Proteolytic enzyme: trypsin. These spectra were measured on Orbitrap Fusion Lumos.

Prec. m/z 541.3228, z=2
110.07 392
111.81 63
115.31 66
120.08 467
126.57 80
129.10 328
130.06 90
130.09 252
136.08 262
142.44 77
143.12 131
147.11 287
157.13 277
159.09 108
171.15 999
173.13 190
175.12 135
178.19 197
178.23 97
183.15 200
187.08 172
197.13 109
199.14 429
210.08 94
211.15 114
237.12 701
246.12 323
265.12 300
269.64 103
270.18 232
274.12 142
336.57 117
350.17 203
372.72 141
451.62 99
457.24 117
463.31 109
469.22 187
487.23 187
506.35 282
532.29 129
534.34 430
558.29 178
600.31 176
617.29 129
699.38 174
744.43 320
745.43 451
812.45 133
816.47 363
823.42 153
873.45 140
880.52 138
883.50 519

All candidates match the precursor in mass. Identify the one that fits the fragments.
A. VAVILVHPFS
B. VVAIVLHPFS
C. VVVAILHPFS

B (VVAIVLHPFS). The b and y ions that match come to 5 for A, 8 for B and 5 for C.

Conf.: very high
Interpreted peaks: immonium H = 110.07 | immonium F = 120.08 | a2 = 171.15 | b2 = 199.14 | b3 = 270.18 | y3 = 350.17 | y4-H2O = 469.22 | y4 = 487.23 | y5 = 600.31 | y6 = 699.38 | y7 = 812.45 | y8 = 883.50